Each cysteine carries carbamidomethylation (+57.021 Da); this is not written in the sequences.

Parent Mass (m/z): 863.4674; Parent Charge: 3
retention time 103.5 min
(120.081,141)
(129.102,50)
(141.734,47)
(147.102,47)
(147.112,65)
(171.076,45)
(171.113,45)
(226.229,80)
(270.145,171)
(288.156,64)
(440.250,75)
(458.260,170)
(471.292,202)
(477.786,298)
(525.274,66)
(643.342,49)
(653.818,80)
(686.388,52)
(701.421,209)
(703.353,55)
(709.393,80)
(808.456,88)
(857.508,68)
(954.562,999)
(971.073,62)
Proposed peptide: STVVAVFIASEENSSIPGVGVDALVK
Assignment confidence: 60%
Peak identities: 120.081 imm. F; 129.102 y1-H2O; 147.112 y1; 171.076 b2-H2O; 171.113 internal-VA; 270.145 b3-H2O; 288.156 b3; 440.250 b5-H2O; 458.260 b5; 477.786 y10 2+; 686.388 b7-H2O; 701.421 y7; 857.508 y9; 954.562 y10

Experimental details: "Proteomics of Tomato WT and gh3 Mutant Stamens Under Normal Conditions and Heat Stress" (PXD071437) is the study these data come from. Sample source (organism): Solanum lycopersicum. Recorded for this sample: strain: Micro-Tom; material: stamens from 10 mm floral buds. Enzyme used for proteolysis: trypsin. Instrument | Q Exactive.